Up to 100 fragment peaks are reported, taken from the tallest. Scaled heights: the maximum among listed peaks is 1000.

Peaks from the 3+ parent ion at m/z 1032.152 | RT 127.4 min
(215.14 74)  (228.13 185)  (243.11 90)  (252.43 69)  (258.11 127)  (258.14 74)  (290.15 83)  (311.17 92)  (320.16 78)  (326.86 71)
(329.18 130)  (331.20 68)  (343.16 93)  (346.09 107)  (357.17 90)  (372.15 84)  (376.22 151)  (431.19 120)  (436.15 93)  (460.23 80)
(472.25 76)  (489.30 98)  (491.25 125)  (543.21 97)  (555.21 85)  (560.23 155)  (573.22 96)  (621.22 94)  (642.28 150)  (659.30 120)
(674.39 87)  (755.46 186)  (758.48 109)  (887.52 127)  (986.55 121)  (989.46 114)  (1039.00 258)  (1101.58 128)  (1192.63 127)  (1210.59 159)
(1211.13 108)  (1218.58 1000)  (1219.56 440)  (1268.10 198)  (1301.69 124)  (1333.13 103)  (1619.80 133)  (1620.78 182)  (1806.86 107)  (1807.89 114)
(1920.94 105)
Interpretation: TSNQEVPFDVPELW(+31.99)FGDDRPSLSPSSR, speculative, 30%
Precursor neutral mass: 3093.434 Da
Peak annotations: y9 (986.55), y10 (1101.58), y17^2+ (989.46), y18^2+ (1039.00), y21^2+ (1218.58), y22^2+ (1268.10), b4 (431.19), b5 (560.23), b6 (659.30), b5-17 (543.21), b6-17 (642.28), QEV internal (357.17), NQE internal (372.15)

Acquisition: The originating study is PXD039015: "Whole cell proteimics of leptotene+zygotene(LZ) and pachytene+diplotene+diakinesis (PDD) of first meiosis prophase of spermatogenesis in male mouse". The sample derives from Mus musculus. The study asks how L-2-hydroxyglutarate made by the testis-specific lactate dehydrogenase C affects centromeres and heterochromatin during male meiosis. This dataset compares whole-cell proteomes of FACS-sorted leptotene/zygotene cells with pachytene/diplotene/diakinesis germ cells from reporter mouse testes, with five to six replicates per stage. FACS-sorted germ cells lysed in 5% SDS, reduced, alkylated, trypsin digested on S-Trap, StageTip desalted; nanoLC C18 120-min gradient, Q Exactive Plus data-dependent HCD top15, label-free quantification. The proteins had been digested by trypsin. The mass spectrometer used was Q Exactive Plus, with HCD as the fragmentation method.